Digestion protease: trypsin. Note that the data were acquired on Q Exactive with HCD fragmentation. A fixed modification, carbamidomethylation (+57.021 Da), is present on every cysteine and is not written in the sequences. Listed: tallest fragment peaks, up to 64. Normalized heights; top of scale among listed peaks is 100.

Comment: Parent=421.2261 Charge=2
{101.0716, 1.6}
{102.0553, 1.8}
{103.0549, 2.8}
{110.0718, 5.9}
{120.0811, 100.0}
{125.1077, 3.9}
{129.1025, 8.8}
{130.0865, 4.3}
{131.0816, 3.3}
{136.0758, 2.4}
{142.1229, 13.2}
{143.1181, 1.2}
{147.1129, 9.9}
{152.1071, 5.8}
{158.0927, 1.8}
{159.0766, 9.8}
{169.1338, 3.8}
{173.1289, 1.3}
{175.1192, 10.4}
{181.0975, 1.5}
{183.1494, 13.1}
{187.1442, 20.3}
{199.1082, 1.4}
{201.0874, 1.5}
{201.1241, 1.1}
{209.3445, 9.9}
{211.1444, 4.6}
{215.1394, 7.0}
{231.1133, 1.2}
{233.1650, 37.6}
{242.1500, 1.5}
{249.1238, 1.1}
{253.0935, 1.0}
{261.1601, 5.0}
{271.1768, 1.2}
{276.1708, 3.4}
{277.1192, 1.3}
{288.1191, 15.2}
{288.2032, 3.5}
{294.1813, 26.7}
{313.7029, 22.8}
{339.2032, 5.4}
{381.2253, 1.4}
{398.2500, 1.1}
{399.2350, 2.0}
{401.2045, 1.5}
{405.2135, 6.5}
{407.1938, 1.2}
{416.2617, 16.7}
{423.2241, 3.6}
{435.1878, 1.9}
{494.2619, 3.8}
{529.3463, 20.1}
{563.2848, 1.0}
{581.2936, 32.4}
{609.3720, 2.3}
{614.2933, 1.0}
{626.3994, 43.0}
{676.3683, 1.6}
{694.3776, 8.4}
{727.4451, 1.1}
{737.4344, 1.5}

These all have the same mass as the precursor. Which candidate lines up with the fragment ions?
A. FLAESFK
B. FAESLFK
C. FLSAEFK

C fits best. Match counts for b and y ions: 5 for A, 4 for B and 7 for C.

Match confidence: almost certain, 99%
Assignments: 102.0553: immonium E, 120.0811: immonium F, 129.1025: y1-H2O, 130.0865: y1-NH3, 131.0816: internal-SA-CO, 147.1129: y1, 159.0766: internal-SA, 173.1289: internal-LS-CO, 201.0874: internal-AE, 201.1241: internal-LS, 233.1650: a2, 249.1238: internal-EF-CO, 261.1601: b2, 276.1708: y2-H2O, 277.1192: internal-EF, 288.1191: internal-SAE, 294.1813: y2, 401.2045: internal-LSAE, 405.2135: y3-H2O, 423.2241: y3, 435.1878: internal-SAEF, 494.2619: y4, 563.2848: y5-H2O, 581.2936: y5, 676.3683: y6-H2O, 694.3776: y6